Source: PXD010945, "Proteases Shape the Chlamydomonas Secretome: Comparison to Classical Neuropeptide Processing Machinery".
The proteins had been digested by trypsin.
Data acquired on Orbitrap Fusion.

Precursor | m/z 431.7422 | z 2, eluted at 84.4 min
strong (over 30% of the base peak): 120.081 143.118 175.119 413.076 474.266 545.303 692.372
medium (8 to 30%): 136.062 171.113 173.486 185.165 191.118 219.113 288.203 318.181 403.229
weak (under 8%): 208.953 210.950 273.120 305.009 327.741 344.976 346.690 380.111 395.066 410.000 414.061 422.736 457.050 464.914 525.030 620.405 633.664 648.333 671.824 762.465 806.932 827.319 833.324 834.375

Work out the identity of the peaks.
  175.119 y1
  403.229 y3
  474.266 y4
  545.303 y5
  692.372 y6
  346.690 y6(2+)
  171.113 b2
  318.181 b3
  273.120 y2-NH3
  143.118 a2
  422.736 precursor-H2O(2+)
  191.118 int(FA-CO)
  219.113 int(FA)
  120.081 Imm-F

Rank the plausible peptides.
GLFAALDR
Confidence in the match: confident
Next best: -

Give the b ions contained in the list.
b2 and b3.

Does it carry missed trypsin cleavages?
Zero missed sites.